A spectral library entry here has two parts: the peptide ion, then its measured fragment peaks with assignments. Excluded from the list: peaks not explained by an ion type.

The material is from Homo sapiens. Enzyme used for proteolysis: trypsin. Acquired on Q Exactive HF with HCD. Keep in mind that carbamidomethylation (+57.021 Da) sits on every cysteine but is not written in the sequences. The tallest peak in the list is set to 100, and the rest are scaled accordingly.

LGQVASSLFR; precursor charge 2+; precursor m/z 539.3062
101.071|47 "Imm-Q"
120.081|17 "Imm-F"
143.118|6 "a2"
158.092|3 "y1-NH3"
159.076|3 "internal AS"
171.113|15 "b2"
173.129|6 "internal SL-CO"
175.119|14 "y1"
183.112|7 "internal SL-H2O"
186.087|14 "internal GQ"
201.123|6 "internal SL"
271.175|6 "a3"
285.155|6 "internal GQV"
299.171|39 "b3"
305.160|7 "y2-NH3"
322.188|6 "y2"
445.246|16 "y8-H2O++"
522.303|13 "y4"
609.334|39 "y5"
662.361|3 "y6-H2O"
680.371|100 "y6"
779.438|54 "y7"
907.491|3 "y8"
947.486|8 "y9-NH3"
964.515|26 "y9"
How sure: 99%